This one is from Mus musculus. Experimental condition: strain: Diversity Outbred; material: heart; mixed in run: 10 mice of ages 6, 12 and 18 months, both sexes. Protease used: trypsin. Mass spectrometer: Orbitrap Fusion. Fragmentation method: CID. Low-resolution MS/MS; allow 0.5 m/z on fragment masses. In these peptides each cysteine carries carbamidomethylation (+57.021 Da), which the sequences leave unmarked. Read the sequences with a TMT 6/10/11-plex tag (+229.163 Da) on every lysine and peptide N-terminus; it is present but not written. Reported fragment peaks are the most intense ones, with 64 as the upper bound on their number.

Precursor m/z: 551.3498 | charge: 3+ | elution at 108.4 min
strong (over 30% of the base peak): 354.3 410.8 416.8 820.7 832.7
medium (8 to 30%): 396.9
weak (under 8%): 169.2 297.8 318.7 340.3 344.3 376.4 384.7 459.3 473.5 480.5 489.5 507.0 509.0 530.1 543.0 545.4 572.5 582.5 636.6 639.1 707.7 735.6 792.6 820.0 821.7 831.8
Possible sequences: {"IHNLIPVM(ox)LK": "99%"}
Precursor mass error: +0.9 ppm
Explained intensity: 89%
Bond coverage: 8 of 9
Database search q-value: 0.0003
From protein: Atypical kinase COQ8A, mitochondrial (Coq8a, Q60936)
Organism: Mus musculus
Neutral mass: 1651.028 Da
Fragment ions:
mz,ion
297.8,b3^2
354.3,b4^2
376.4,y1
410.8,b5^2
416.8,y5^2
473.5,y6^2
480.5,b2
489.5,y2
509.0,b7^2
530.1,y7^2
582.5,b8^2
636.6,y3
639.1,b9^2
707.7,b4
735.6,y4
820.7,b5
821.7,b5+i
832.7,y5